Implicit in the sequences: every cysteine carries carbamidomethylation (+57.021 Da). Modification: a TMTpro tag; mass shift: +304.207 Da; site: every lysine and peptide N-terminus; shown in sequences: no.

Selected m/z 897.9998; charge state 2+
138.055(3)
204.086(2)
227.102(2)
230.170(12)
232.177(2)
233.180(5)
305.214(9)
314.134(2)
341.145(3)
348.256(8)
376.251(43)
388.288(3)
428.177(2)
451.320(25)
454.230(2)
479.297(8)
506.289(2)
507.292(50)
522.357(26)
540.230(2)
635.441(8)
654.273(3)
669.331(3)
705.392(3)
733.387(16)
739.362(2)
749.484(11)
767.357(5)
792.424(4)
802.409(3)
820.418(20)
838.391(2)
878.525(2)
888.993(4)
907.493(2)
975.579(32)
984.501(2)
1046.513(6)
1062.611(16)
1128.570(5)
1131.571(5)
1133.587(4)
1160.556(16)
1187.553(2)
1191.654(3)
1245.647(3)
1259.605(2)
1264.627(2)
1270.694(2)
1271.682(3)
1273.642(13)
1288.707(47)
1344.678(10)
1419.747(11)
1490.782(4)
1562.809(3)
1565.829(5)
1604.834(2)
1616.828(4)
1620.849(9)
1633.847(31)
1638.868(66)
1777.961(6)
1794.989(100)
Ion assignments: y1+ = 451.320, y2+ = 522.357, y3+ = 635.441, y4+ = 749.484, y5+ = 878.525, y6+ = 975.579, y7+ = 1062.611, y8+ = 1191.654, y9+ = 1288.707, y10+ = 1419.747, b1+ = 376.251, b2+ = 507.292, b4+ = 733.387, b5+ = 820.418, b7+ = 1046.513, b8+ = 1160.556, b9+ = 1273.642, b10+ = 1344.678, y9-H2O+ = 1270.694, y9-NH3+ = 1271.682, b5-H2O+ = 802.409, a1+ = 348.256, a2+ = 479.297, a4+ = 705.392, a5+ = 792.424, a9+ = 1245.647, precursor-H2O++ = 888.993, precursor+ = 1794.989, PE internal = 227.102, PES internal = 314.134, PEN internal = 341.145, SPEN internal = 428.177, PENI internal = 454.230, PESPE internal = 540.230, PESPEN internal = 654.273, intact tag = 305.214
Candidates, best first:
1) AMPESPENIAK - 0.99
Mods: only the fixed ones | Formula: C66[13C]14H133N15[15N]4O24S | Backbone bonds with an ion: 10 of 10

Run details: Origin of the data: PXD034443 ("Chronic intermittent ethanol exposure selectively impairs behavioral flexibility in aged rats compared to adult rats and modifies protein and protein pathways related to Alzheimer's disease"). This one is from Rattus norvegicus. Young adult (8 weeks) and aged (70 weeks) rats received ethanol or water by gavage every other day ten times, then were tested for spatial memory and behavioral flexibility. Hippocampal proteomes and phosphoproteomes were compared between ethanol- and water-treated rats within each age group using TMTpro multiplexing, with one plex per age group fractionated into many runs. Experimental condition: material: hippocampus; time: young adult (8 weeks old at start); tmt mix: ethanol gavage and water gavage rats; fraction: 22. Peptides were produced with trypsin as the protease. The measurements were made on Q Exactive HF.